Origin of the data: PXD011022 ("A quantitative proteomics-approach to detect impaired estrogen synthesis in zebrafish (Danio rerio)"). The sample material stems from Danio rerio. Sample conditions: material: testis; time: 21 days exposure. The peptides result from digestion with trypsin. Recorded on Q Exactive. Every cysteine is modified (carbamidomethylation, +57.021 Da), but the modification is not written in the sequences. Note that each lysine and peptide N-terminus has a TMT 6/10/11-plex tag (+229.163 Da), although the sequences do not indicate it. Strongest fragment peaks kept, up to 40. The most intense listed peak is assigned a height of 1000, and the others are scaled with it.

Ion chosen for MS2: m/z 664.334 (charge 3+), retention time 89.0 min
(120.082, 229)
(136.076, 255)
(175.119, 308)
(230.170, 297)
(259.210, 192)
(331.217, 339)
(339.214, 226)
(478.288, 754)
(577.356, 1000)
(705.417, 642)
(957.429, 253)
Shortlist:
#1 TFVQESIYDEFVER, highly likely, 90%
Monoisotopic mass: 1989.9887 Da; Intensity explained: 91%; Bond coverage: 6 of 13; Observed mass: 1989.980 Da
Marked peaks:
120.082,F immonium
136.076,Y immonium
175.119,y1
230.170,whole tag
331.217,b1
478.288,b2
577.356,b3
705.417,b4
957.429,y7